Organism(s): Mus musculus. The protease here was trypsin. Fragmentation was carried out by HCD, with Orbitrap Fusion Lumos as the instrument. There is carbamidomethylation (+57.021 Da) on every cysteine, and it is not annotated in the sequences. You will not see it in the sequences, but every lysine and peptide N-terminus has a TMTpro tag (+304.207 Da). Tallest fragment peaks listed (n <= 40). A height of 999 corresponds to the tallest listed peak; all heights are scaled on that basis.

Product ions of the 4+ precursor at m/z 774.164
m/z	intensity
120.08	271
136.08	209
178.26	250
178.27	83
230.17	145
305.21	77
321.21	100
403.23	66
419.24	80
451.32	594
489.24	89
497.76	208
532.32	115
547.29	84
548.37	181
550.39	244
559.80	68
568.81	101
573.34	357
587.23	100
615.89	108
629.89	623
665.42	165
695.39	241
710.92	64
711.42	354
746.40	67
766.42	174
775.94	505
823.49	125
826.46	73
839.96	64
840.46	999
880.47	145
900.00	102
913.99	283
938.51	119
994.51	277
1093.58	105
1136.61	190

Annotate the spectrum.
y1 451.32
y2 550.39
y3 665.42
y5 823.49
y6 938.51
y8 1136.61
y8++ 568.81
b5++ 573.34
b6++ 629.89
b7++ 711.42
b8++ 775.94
b9++ 840.46
b10++ 913.99
y8-H2O++ 559.80
internal-PTDGTD 587.23
immonium F 120.08
immonium Y 136.08
whole tag 305.21

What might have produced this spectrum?
KTGSYIYEEFMPTDGTDVK
Confidence: 99%